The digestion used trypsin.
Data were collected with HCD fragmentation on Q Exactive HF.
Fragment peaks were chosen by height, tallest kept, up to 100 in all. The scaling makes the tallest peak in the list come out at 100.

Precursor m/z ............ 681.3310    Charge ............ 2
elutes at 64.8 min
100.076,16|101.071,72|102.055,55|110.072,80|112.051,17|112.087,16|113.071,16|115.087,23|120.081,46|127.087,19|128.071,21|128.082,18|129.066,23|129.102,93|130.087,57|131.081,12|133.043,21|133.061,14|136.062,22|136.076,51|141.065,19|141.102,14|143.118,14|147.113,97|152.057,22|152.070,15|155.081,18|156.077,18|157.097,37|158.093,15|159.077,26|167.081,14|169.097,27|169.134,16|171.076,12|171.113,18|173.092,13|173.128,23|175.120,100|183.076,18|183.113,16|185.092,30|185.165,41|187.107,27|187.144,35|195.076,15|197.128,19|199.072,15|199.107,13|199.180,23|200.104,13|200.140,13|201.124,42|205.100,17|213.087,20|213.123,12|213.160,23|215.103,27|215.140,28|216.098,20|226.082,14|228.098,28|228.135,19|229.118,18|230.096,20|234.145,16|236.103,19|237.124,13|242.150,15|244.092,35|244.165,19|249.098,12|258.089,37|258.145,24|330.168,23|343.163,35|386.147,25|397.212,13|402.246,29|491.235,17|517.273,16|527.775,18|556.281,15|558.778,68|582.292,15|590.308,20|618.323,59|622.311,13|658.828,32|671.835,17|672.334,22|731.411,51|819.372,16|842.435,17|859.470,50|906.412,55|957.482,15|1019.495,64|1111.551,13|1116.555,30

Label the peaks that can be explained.
175.120 -> y1 +R, 402.246 -> y3 +NL, 517.273 -> y4 +D, 618.323 -> y5 +T, 731.411 -> y6 +I, 859.470 -> y7 +Q, 1019.495 -> y8 +C(+57.02), 1116.555 -> y9 +P, 558.778 -> y9²⁺, 159.077 -> b2 +AS, 343.163 -> b4 +SP, 158.093 -> y1-NH3, 842.435 -> y7-NH3, 141.065 -> b2-H2O, 228.098 -> b3-H2O, 131.081 -> a2, 672.334 -> p-H2O²⁺, 330.168 -> internal ITD, 101.071 -> Imm-Q, 112.087 -> Imm-R-NH3, 133.043 -> Imm-C(cam)

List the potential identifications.
ASSPC(+57.02)QITDNLR (prob. 99%)

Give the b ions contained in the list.
b2 and b4.